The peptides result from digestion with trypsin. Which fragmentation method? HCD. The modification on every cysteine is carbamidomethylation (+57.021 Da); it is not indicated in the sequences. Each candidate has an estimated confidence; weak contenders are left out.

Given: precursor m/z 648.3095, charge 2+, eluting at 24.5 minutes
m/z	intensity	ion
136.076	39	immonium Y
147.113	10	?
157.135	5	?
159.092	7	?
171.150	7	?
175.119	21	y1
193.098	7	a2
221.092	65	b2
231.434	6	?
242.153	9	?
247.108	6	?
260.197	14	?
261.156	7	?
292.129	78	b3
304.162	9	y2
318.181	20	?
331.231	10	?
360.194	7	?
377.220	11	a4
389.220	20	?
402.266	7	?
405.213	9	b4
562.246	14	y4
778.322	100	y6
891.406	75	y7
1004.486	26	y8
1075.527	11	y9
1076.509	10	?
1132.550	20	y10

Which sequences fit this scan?
1. YGALISEEEER	0.99

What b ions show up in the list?
b2, b3 and b4.